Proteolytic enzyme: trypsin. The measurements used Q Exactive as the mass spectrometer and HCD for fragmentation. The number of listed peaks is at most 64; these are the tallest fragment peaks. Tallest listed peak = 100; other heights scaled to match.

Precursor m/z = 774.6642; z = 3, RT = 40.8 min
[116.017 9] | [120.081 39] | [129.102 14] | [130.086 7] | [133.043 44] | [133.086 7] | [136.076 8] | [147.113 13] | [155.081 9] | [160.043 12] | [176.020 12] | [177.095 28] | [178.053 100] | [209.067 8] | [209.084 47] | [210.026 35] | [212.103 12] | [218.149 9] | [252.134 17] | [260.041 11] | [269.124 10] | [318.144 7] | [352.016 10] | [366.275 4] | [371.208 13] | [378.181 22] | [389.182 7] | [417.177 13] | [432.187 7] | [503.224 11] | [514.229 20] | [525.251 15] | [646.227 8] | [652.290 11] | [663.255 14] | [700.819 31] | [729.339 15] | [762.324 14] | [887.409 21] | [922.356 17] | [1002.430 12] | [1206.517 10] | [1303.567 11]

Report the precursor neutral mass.
2320.971 Da; that is (m/z − 1.00728) times 3.

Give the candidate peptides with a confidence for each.
NPGYAC[Carbamidomethyl]VC[Carbamidomethyl]PPGFDGTGFFC[Carbamidomethyl]AK
ID confidence: 0.99
Next best: none found

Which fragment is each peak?
  120.081 imm. F
  129.102 y1-18
  130.086 y1-17
  133.043 imm. C(cam)
  136.076 imm. Y
  147.113 y1
  155.081 int PG
  212.103 b2
  218.149 y2
  252.134 int PPG
  269.124 b3
  318.144 int PGY
  378.181 y3
  389.182 int PGYA
  417.177 int PGFD
  432.187 b4
  503.224 b5
  514.229 int PPGFD
  525.251 y4
  646.227 b6-17
  652.290 y12(2+)
  663.255 b6
  700.819 y13(2+)
  729.339 y6
  762.324 b7
  887.409 y8
  922.356 b8
  1002.430 y9
  1206.517 y11
  1303.567 y12

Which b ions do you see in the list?
b2, b3, b4, b5, b6, b7 and b8.

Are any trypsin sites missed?
Zero missed sites.

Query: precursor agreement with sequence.
Referenced to the computed m/z of 774.6641, the error is +0.2 ppm.